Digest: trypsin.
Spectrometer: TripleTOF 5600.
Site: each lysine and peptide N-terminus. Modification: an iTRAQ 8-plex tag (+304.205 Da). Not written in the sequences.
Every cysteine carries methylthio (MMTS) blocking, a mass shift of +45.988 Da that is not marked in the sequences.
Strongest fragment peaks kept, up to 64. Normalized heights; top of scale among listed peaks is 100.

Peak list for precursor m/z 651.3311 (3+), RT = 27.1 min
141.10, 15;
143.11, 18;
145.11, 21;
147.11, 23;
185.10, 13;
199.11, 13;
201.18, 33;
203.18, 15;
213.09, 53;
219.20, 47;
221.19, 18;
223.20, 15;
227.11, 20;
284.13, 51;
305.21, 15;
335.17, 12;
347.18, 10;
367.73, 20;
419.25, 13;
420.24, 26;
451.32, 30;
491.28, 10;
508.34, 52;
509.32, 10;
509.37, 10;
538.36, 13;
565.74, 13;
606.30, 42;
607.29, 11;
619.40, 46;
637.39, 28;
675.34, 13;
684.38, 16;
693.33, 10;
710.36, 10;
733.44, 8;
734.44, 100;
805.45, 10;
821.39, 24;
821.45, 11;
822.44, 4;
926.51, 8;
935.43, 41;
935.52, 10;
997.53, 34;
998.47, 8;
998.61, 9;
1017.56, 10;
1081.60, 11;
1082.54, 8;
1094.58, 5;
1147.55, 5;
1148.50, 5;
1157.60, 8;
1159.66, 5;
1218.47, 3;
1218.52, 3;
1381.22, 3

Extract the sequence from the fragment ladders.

Taking the precursor at m/z 651.3311 with its charge of 3+, we get a neutral mass of 1950.971 Da.

From a start of water plus a proton (19.018), the y ions read from the C-terminal end:
y1 451.32: +432.30 = K(+304.21)
y2 508.34: +57.02 = G
y3 637.39: +129.05 = E
y4 734.44: +97.05 = P
y? 1017.56: +283.12 = a gap consistent with P + W
End of the y ladder to MH+: 934.42 = residues left unassigned

The b series goes from the N-terminus, and its starting value is a proton (1.007):
b1 420.24: +419.23 = D with the terminal +304.21
b2 491.28: +71.04 = A
b3 606.30: +115.02 = D
b4 693.33: +87.03 = S
b5 821.39: +128.06 = Q
b6 935.43: +114.04 = N

Together the steps give DADSQN(283.12 Da)PEGK, with each open stretch written as its mass.

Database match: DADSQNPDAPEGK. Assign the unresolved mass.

Gap 283.12 -> PDA (283.117)
Calculated mass 1950.974 Da; observed 1950.971 Da.

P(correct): 99%
Peak assignments: y1 +K 451.32, y2 +G 508.34, y3 +E 637.39, y4 +P 734.44, y4^2 367.73, y7 +PDA 1017.56, b1 +D 420.24, b2 +A 491.28, b3 +D 606.30, b4 +S 693.33, b5 +Q 821.39, b6 +N 935.43